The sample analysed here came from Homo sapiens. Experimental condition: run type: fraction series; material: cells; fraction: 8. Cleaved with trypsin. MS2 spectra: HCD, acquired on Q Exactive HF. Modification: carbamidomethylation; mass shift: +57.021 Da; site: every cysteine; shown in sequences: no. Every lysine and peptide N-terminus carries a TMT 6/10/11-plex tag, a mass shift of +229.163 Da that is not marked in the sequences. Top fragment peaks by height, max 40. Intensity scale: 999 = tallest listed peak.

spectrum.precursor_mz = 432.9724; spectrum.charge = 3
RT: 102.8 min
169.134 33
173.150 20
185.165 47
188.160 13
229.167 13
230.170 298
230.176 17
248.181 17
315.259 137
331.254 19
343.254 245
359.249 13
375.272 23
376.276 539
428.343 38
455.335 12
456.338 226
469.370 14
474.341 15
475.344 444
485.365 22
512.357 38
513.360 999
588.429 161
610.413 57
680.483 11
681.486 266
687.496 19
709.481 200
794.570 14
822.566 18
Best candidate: LLGPVLVK - 0.99
Chemical formula: C57[13C]8H115N11[15N]2O13; Monoisotopic mass: 1295.8946 Da; Mass error: +0.6 ppm; Share of listed intensity explained: 93%; Backbone bonds with an ion: 7 of 7; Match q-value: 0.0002; Residues whose order the peaks leave open: none
Assignments: 376.28 -> y1, 475.34 -> y2, 588.43 -> y3, 687.50 -> y4, 343.25 -> b1, 456.34 -> b2, 513.36 -> b3, 610.41 -> b4, 709.48 -> b5, 822.57 -> b6, 359.25 -> y1-NH3, 315.26 -> a1, 428.34 -> a2, 485.37 -> a3, 681.49 -> a5, 794.57 -> a6, 230.17 -> tag ion